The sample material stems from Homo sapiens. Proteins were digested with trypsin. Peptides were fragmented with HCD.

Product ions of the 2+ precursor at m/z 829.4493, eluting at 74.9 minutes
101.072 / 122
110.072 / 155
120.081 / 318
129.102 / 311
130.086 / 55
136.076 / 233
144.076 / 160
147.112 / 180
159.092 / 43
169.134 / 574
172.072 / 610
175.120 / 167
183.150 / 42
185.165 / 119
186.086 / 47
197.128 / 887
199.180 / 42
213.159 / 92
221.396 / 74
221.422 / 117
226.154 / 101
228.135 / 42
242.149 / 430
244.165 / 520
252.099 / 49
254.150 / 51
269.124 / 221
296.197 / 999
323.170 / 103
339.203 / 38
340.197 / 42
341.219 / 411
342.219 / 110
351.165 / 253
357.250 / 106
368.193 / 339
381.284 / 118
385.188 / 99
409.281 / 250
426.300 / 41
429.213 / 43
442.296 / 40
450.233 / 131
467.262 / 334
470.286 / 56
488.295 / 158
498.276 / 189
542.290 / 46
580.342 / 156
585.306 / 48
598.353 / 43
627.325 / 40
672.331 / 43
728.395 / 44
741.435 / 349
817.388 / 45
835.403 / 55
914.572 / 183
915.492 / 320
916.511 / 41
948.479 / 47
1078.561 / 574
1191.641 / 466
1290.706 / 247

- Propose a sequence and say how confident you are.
  (carb)-QPVVIYSSPGVMLPK [very high, 99%]

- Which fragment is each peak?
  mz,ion
101.072,imm. Q
129.102,y1-H2O
130.086,y1-NH3
136.076,imm. Y
144.076,a1
147.112,y1
169.134,internal PV-CO
172.072,b1
185.165,internal VI-CO
197.128,internal PV
213.159,internal VI
226.154,y2-H2O
244.165,y2
252.099,b2-NH3
254.150,internal PGV
269.124,b2
296.197,internal PVV
340.197,a3
351.165,b3-NH3
357.250,y3
368.193,b3
385.188,internal PGVM
409.281,internal PVVI
450.233,b4-NH3
467.262,b4
488.295,y4
498.276,internal PGVML
580.342,b5
741.435,y7
915.492,y9
1078.561,y10
1191.641,y11
1290.706,y12

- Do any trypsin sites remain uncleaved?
  No.

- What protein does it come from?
  Carnitine O-acetyltransferase (CRAT, P43155), residues 112 to 126.